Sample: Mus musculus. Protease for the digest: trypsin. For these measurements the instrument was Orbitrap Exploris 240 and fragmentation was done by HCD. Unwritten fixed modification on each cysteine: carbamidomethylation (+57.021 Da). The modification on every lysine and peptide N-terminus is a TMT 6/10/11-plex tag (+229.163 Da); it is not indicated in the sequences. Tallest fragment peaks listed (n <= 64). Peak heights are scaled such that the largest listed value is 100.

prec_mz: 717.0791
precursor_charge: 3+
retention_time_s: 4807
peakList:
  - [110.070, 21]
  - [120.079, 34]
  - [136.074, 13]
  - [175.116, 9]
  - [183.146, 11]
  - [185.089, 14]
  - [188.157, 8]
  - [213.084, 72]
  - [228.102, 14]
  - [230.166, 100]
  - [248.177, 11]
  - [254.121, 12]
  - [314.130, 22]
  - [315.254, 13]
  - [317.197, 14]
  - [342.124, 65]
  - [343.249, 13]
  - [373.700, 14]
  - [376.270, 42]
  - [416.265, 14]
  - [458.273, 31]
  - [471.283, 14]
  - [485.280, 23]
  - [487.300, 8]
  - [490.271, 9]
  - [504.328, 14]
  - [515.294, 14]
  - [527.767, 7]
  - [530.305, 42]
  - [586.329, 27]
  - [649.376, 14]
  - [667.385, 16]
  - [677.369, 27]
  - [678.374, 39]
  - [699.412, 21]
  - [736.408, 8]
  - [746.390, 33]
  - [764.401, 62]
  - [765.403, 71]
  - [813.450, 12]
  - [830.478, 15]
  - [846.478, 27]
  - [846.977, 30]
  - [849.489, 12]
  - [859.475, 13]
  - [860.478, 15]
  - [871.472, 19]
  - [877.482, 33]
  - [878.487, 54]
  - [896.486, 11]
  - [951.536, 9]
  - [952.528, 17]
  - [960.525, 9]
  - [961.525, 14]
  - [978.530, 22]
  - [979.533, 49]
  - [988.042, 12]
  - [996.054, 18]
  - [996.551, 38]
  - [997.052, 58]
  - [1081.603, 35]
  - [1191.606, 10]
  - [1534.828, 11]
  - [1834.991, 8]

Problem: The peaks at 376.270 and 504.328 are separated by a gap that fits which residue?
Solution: With a residue mass of 128.059, glutamine (Q) matches the gap of 128.058.

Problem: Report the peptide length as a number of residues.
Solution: Residues: 15.

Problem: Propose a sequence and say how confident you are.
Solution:
- LDGALNRVPIGFYQK (99%)

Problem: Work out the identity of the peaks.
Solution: 230.166 [cleaved tag] | 376.270 [y1] | 1081.603 [y7] | 120.079 [Imm-F] | 458.273 [b2] | 846.977 [y13++ M+1] | 586.329 [b4] | 846.478 [y13++] | 485.280 [b7++] | 699.412 [b5] | 871.472 [y5] | 952.528 [b7-NH3] | 667.385 [y3] | 504.328 [y2] | 515.294 [b3] | 649.376 [y3-H2O] | 136.074 [Imm-Y] | 315.254 [a1] | 343.249 [b1] | 813.450 [b6] | 951.536 [b7-H2O] | 487.300 [a3]

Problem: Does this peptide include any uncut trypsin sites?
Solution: It contains 1, located after R7.

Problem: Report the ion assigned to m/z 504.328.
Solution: Ion y2 is the peak at m/z 504.328: the last 2 residues (QK), charge 1+.

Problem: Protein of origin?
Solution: Phosphorylase b kinase regulatory subunit alpha, skeletal muscle isoform (Phka1, P18826), residues 1078 to 1092.